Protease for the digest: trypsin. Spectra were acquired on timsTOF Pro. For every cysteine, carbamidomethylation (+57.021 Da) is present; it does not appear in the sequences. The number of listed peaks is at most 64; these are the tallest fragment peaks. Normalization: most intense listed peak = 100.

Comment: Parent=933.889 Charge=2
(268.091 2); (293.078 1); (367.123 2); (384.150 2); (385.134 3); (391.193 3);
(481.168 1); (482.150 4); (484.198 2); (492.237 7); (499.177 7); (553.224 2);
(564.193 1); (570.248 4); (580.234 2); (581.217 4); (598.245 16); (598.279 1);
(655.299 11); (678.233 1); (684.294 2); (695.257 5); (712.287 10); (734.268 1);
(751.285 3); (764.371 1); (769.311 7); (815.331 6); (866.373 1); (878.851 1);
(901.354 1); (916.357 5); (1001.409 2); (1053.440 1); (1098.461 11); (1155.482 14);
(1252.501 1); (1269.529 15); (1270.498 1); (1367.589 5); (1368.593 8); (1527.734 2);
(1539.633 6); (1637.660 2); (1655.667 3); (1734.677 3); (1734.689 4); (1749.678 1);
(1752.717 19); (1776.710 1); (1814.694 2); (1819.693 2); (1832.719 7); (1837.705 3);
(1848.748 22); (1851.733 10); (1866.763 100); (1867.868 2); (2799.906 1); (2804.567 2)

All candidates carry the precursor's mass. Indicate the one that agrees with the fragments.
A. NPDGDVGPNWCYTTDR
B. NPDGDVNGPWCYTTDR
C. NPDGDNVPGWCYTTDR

NPDGDVNGPWCYTTDR, listed as B.

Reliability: very strong, 99%
Peak labels:
- 367.123: b4-NH3+
- 384.150: b4+
- 385.134: internal-PDGD
- 391.193: y3+
- 481.168: b5-H2O+
- 482.150: b5-NH3+
- 484.198: internal-PDGDV
- 492.237: y4+
- 499.177: b5+
- 570.248: a6+
- 580.234: b6-H2O+
- 581.217: b6-NH3+
- 598.245: b6+
- 655.299: y5+
- 684.294: a7+
- 695.257: b7-NH3+
- 712.287: b7+
- 769.311: b8+
- 815.331: y6+
- 1001.409: y7+
- 1098.461: y8+
- 1155.482: y9+
- 1252.501: y10-NH3+
- 1269.529: y10+
- 1368.593: y11+
- 1637.660: y14-H2O+
- 1655.667: y14+
- 1752.717: y15+
- 1866.763: precursor+